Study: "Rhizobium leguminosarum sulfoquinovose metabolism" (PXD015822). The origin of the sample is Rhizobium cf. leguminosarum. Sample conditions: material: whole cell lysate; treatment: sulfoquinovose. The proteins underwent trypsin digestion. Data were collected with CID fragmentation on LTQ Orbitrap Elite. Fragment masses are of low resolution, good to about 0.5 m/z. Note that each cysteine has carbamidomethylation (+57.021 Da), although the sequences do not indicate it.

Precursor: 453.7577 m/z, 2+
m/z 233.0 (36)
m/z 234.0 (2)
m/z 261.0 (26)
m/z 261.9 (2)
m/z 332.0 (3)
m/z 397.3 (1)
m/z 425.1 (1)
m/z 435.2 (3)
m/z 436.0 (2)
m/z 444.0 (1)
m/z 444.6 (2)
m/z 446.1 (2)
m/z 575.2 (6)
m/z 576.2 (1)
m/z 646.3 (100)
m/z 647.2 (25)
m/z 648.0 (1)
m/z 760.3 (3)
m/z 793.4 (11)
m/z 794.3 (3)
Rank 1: LFAEWLK
P(correct): 99%
Theoretical neutral mass: 905.5011 Da
Precursor mass error: -0.3 ppm
Intensity explained: 82%
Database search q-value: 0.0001
Neutral mass: 905.501 Da
Residues whose order the peaks leave open: E4-L6
Matched peaks:
- 233.0: a2
- 261.0: b2
- 332.0: b3
- 575.2: y4
- 576.2: y4 iso1
- 646.3: y5
- 760.3: b6
- 793.4: y6
- 794.3: y6 iso1